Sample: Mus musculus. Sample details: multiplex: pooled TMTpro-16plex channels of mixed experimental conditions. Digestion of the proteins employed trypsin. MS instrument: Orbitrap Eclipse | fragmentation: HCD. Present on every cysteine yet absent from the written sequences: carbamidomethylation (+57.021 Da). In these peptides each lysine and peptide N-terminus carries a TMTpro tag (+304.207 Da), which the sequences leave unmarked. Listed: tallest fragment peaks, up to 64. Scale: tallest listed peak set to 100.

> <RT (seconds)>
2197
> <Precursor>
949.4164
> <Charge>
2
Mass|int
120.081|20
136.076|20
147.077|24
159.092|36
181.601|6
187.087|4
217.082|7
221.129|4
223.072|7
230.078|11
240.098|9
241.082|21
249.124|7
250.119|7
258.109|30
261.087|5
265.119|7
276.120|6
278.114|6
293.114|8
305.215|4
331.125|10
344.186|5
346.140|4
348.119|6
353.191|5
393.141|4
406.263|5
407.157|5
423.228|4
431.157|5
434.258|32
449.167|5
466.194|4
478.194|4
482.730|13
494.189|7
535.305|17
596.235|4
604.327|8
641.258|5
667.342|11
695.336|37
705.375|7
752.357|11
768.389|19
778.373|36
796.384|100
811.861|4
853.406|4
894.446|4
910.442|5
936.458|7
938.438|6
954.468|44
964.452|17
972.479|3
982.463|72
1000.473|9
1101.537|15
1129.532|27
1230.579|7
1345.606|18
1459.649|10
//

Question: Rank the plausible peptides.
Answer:
* ETCTWFTDNYEQ [99%]

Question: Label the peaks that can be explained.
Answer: 147.077 (y1); 276.120 (y2); 434.258 (b1); 535.305 (b2); 695.336 (b3); 796.384 (b4); 982.463 (b5); 1129.532 (b6); 1230.579 (b7); 1345.606 (b8); 1459.649 (b9); 258.109 (y2-H2O); 778.373 (b4-H2O); 964.452 (b5-H2O); 406.263 (a1); 667.342 (a3); 768.389 (a4); 954.468 (a5); 1101.537 (a6); 217.082 (int. TD); 221.129 (int. FT-CO); 230.078 (int. DN); 249.124 (int. FT); 250.119 (int. NY-CO); 265.119 (int. YE-CO); 278.114 (int. NY); 293.114 (int. YE); 331.125 (int. TDN); 393.141 (int. DNY); 407.157 (int. NYE); 478.194 (int. FTDN); 494.189 (int. TDNY); 120.081 (imm. F); 136.076 (imm. Y); 159.092 (imm. W); 305.215 (intact tag)